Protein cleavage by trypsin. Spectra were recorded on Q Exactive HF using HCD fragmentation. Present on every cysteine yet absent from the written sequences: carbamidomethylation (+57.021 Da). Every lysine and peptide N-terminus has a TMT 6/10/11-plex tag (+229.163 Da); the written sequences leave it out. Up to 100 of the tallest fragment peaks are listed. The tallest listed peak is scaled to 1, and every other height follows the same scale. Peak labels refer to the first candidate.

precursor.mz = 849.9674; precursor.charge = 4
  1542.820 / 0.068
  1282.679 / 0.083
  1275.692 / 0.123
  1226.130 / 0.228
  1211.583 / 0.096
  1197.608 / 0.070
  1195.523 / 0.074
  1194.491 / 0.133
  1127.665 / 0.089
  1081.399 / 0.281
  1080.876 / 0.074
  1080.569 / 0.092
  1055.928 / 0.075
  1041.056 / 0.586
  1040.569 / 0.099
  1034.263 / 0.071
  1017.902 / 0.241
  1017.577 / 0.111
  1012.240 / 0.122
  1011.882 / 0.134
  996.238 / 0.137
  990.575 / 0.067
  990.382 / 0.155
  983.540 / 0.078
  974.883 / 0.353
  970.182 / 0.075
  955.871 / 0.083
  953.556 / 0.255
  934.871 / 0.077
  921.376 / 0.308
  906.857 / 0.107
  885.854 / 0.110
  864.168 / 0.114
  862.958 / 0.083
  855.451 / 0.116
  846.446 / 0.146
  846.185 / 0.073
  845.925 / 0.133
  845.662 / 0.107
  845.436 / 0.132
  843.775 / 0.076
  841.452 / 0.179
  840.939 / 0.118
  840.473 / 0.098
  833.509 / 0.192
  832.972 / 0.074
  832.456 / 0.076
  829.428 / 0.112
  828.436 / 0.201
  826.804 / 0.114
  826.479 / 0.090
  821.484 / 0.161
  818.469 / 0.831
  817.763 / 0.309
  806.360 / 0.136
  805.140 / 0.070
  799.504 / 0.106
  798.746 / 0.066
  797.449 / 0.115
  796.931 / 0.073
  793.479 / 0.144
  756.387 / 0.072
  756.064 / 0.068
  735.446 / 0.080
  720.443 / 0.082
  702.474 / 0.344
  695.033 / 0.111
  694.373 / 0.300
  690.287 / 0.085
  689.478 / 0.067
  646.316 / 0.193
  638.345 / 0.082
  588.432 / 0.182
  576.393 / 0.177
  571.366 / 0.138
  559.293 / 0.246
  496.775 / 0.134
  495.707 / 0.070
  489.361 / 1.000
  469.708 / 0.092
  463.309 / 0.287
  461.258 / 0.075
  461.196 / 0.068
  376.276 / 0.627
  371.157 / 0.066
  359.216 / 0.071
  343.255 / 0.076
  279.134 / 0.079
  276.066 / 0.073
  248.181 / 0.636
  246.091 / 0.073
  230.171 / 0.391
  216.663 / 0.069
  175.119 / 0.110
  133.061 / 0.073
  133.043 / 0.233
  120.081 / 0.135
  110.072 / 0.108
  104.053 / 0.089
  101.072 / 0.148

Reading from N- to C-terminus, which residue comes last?
K = lysine.

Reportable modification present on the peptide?
The answer is no.

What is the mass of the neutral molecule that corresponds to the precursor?
That works out to 3395.840 Da: (m/z − 1.00728) × 4.

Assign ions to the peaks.
376.276	y1 +K
489.361	y2 +L
588.432	y3 +V
702.474	y4 +N
833.509	y5 +M
359.216	b1 +E
832.972	b8++
983.540	b11++ +TEA
1041.056	b12++ +D
694.373	b12+++
1197.608	b15++ +PSE
798.746	b15+++
1226.130	b16++ +G
817.763	b16+++
1282.679	b17++ +L
855.451	b17+++
970.182	b20+++ +MNV
1080.569	b13-H2O++
371.157	internal ADPS
104.053	imm M
230.171	intact tag

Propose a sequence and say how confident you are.
EKEKPSYDTEADPSEGLMNVLK
Est. probability: 99%

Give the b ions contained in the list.
b1, b8, b11, b12, b15, b16, b17 and b20.

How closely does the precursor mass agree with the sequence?
Since the calculated m/z is 849.9649, the error works out to +2.9 ppm.